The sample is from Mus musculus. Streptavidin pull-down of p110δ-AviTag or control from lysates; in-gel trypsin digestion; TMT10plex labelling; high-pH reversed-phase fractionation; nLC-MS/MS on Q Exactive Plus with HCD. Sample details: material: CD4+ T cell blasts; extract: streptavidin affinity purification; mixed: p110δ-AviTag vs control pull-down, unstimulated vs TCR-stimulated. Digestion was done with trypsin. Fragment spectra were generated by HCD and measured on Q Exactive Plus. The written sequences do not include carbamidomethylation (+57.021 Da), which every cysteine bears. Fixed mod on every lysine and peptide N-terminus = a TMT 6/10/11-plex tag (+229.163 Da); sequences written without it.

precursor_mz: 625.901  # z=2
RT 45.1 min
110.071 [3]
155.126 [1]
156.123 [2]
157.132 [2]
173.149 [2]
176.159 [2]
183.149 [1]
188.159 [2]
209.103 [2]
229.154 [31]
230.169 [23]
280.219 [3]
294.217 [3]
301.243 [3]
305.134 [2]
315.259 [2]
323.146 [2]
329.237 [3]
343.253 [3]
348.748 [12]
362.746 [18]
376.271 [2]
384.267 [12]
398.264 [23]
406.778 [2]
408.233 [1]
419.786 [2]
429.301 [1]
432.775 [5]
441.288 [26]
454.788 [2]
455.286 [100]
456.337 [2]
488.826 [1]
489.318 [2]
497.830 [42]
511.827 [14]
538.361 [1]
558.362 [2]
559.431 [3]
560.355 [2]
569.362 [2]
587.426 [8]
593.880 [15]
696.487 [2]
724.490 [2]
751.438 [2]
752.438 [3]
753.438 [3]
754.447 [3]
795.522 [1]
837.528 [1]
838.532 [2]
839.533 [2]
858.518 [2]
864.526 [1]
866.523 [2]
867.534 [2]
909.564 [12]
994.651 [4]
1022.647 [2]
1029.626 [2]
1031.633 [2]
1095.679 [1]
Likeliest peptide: KHANIPL
How sure: 0.95
Mods: only the fixed ones
Explained intensity: 48%
Cleavages seen: 6 of 6
Protein's organism: Mus musculus
Neutral mass: 1249.787 Da
Ion assignments: imm H at 110.071 | HA internal at 209.103 | y2 at 229.154 | whole tag at 230.169 | HAN internal at 323.146 | b4²⁺ at 455.286 | b5²⁺ at 511.827 | a1 at 559.431 | b6²⁺ at 560.355 | b1 at 587.426 | a2 at 696.487 | b2 at 724.490 | b3 at 795.522 | b4 at 909.564 | a5 at 994.651 | b5 at 1022.647